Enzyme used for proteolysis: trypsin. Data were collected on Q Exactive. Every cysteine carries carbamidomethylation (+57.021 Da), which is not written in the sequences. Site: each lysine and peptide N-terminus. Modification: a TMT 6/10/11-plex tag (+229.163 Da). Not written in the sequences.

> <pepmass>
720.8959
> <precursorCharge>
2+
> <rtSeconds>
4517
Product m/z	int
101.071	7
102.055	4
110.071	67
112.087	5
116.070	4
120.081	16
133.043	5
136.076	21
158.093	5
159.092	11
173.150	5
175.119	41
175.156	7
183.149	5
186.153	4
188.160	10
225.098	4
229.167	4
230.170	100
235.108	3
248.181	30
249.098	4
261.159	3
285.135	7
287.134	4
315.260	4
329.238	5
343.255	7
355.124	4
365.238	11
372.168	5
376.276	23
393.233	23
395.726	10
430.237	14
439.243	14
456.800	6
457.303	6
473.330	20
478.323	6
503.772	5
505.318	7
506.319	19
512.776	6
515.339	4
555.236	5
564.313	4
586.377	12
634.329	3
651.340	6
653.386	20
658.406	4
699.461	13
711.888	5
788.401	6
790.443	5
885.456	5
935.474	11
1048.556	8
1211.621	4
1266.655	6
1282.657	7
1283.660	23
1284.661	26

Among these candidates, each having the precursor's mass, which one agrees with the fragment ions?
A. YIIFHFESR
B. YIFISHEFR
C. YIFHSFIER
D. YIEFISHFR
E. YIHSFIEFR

Answer: C
Matched ions (b and y): 6 for A, 8 for B, 13 for C, 6 for D and 8 for E.

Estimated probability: 99%
Annotation: 230.170 -> cleaved tag; 110.071 -> Imm-H; 175.119 -> y1; 393.233 -> b1; 136.076 -> Imm-Y; 653.386 -> b3; 506.319 -> b2; 120.081 -> Imm-F; 439.243 -> b5²⁺; 430.237 -> b5-H2O²⁺; 365.238 -> a1; 935.474 -> y7; 395.726 -> b4²⁺; 1048.556 -> y8; 285.135 -> int(FH); 478.323 -> a2; 651.340 -> y5; 788.401 -> y6; 512.776 -> b6²⁺; 112.087 -> Imm-R-NH3; 790.443 -> b4; 711.888 -> parent-H2O²⁺; 372.168 -> int(FHS); 158.093 -> y1-NH3; 503.772 -> b6-H2O²⁺; 102.055 -> Imm-E; 564.313 -> y4; 225.098 -> int(HS); 287.134 -> y2-NH3; 235.108 -> int(SF); 261.159 -> int(IF)